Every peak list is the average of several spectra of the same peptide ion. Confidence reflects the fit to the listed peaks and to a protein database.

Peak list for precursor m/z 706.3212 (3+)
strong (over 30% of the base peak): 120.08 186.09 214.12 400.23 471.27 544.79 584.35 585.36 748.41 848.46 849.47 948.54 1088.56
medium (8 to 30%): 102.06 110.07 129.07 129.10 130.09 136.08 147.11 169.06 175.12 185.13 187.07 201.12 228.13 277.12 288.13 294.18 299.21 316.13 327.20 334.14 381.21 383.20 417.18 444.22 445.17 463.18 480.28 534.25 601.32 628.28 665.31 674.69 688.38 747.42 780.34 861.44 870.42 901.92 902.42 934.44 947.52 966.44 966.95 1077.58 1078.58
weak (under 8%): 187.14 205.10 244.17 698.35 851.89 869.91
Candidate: GQETLDRFDFQDLM(ox)EEK, 0.90
Modified residues: oxidation on M14
Calculated mass: 2115.9419 Da
Explained intensity: 24%
Bonds covered: 5 of 16
From protein: Probable ATP-dependent transporter SufC (sufC, P77499)
Residues whose order the peaks leave open: G1-Q2, T4-Q11, L13-E16
What each peak is: imm(E) (102.06) | imm(F) (120.08) | y1-H2O (129.10) | y1-NH3 (130.09) | y1 (147.11) | b2-NH3 (169.06) | b2 (186.09) | y5-CH4SO (601.32) | y5 (665.31) | y6 (780.34) | y14-CH4SO++ (869.91) | y14-CH4SO++ isotope (870.42) | y14++ (901.92) | y14++ isotope (902.42) | y15-CH4SO++ (934.44) | y15++ (966.44) | y15++ isotope (966.95)

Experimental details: Material from Escherichia coli was analysed. Ions fragmented via HCD.